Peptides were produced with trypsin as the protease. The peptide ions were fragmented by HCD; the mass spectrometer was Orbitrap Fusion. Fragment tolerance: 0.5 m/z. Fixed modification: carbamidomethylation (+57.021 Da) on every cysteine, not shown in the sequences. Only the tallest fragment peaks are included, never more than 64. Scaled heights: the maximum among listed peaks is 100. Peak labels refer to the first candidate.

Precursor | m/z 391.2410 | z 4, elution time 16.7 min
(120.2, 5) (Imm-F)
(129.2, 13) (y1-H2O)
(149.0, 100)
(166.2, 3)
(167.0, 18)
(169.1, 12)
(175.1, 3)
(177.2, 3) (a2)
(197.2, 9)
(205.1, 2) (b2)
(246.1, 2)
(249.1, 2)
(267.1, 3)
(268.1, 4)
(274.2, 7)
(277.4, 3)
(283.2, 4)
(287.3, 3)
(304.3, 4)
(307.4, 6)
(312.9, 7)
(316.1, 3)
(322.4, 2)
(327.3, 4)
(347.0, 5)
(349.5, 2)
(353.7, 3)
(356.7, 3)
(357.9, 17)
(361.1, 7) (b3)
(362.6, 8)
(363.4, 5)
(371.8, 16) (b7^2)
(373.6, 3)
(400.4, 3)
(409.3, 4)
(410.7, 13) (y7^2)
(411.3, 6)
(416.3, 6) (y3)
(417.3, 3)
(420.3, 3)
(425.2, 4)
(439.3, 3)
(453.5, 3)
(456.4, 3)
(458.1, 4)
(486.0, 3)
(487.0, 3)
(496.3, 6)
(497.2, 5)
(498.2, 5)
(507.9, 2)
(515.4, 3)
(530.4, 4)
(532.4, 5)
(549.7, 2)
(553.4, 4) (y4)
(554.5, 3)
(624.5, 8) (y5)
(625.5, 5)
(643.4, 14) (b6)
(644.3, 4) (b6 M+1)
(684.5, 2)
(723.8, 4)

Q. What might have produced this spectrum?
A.
1. GFRPGKVPVAHLRK (confidence 99%)

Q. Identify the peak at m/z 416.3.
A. Ion y3 is the peak at m/z 416.3: the last 3 residues (LRK), charge 1+.